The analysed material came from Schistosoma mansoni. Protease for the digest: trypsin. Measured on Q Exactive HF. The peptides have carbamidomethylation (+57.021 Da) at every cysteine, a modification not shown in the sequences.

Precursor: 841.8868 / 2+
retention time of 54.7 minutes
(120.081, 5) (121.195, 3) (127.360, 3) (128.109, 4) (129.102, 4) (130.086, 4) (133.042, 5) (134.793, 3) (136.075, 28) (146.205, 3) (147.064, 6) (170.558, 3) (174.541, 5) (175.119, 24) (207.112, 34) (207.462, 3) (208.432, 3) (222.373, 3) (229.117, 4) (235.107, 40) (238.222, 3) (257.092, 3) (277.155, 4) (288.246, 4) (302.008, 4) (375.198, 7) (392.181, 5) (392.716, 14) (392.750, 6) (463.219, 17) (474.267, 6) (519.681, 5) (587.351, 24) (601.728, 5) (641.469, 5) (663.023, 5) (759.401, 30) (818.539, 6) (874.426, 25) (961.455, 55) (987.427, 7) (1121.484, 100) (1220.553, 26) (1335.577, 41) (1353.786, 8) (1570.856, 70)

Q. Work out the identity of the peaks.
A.
y1 175.12
y3 375.20
y4 474.27
y5 587.35
y7 759.40
y8 874.43
y9 961.46
y10 1121.48
y11 1220.55
y12 1335.58
b2 235.11
b4 463.22
a2 207.11
internal LD 229.12
internal YL 277.16
internal YLD 392.18
C(cam) immonium 133.04
Y immonium 136.08

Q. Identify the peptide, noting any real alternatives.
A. AYLDVCSDGDLVAER
Match confidence: 99%

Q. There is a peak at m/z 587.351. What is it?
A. The signal at m/z 587.351 is annotated y5: the last 5 residues (LVAER), charge 1+.

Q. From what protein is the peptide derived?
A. Tegument-associated antigen (B8YCP4), residues 8 to 22 (other genes whose proteins hold it: 1).

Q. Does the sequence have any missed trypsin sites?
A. Missed cleavages: none.

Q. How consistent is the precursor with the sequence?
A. The calculated m/z equals 841.8882; accordingly, the error equals -1.6 ppm.